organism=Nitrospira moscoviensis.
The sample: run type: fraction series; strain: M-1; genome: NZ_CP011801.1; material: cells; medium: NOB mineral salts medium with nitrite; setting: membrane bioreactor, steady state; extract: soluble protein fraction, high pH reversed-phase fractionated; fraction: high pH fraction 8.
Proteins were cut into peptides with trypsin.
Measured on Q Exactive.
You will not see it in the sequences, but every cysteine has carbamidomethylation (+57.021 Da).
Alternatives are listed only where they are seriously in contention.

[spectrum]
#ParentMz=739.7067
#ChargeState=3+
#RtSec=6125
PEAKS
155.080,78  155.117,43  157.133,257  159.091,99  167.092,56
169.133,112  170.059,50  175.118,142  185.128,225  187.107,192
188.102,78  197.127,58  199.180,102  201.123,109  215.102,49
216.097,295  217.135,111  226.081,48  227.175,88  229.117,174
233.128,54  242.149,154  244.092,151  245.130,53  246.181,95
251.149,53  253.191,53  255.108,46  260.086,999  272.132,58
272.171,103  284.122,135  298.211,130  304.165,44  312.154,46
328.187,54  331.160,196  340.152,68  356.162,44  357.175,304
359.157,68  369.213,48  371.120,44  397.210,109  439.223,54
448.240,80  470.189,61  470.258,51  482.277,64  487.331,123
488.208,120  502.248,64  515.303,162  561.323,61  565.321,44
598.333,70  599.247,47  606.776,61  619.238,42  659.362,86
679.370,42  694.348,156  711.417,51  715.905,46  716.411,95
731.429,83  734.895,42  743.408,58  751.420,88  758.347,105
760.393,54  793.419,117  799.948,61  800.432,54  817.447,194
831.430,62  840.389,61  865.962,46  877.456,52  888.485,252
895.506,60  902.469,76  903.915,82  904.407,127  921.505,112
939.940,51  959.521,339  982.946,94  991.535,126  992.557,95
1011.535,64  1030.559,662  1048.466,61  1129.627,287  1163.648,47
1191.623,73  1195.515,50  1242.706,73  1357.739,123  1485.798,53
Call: SGDVEMLQDLVAAATNDALRK
How sure: 99%
Competing matches: nothing close
Chemical formula: C92H157N27O34S
Precursor mass error: -5.6 ppm
Matched intensity: 40%
Backbone bonds with an ion: 13 of 20
From protein: Nucleoid-associated protein NITMOv2_0205 (ybaB, A0A0K2G6T8)
Taxon: Nitrospira moscoviensis
Precursor neutral mass: 2216.098 Da
Ions assigned: [(260.086, "b3"), (1030.559, "y10"), (959.521, "y9"), (357.175, "internal-LQD"), (1129.627, "y11"), (888.485, "y8"), (331.160, "a4"), (817.447, "y7"), (242.149, "internal-VAA"), (487.331, "y4"), (1357.739, "y13"), (716.411, "y6"), (1242.706, "y12"), (359.157, "b4"), (470.189, "b5-H2O"), (799.948, "y15²⁺"), (743.408, "y14²⁺"), (800.432, "y7-NH3"), (328.187, "internal-DLV"), (1485.798, "y14"), (470.258, "internal-LQDL"), (565.321, "y11²⁺"), (734.895, "y14-NH3²⁺"), (619.238, "b6"), (679.370, "y13²⁺")]
Probably co-isolated: DRPLPDVKPGELLAVMSAGAYGFVMSSNYNSRPR, 5+, precursor 739.77. Ions: y1 175.118, b2 272.132, y2 272.171, y4 515.303, b6 694.348, b7 793.419, b8 921.505